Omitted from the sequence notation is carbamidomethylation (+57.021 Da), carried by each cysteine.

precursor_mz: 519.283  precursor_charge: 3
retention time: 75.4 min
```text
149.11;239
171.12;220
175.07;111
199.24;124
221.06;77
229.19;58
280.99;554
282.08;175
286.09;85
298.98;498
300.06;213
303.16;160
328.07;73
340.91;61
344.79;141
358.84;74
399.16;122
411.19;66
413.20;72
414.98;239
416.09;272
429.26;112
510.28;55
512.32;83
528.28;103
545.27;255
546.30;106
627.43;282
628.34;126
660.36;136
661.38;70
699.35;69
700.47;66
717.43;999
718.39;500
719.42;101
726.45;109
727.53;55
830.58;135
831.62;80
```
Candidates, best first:
- VVEALDVIGDEIQR (0.99)
Formula: C67H114N18O24
Theoretical neutral mass: 1554.8253 Da
Share of listed intensity explained: 60%
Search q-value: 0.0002
Order not shown by the fragments: D6-V7, E11-I12
Explained peaks: 171.12 is a2; 175.07 is y1; 199.24 is b2; 286.09 is y2-NH3; 303.16 is y2; 328.07 is b3; 399.16 is b4; 411.19 is b8-H2O(2+); 416.09 is y7(2+) or y3; 512.32 is b5; 528.28 is y4-NH3; 545.27 is y4; 546.30 is y4 isotope; 627.43 is b6 or b12(2+); 660.36 is y5; 661.38 is y5 isotope; 699.35 is y6-H2O; 717.43 is y6; 718.39 is y6 isotope; 726.45 is b7; 727.53 is b7 isotope; 830.58 is y7; 831.62 is y7 isotope

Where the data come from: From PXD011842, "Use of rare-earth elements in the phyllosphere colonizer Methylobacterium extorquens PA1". organism=Methylorubrum extorquens PA1. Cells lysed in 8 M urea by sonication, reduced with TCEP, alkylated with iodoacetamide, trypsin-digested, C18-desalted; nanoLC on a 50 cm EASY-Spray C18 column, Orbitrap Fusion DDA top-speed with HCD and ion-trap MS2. Sample conditions: strain: PA1; material: bacterial cells. Digestion enzyme: trypsin. Fragmentation: HCD; instrument: Orbitrap Fusion. Low-resolution MS/MS; allow 0.5 m/z on fragment masses.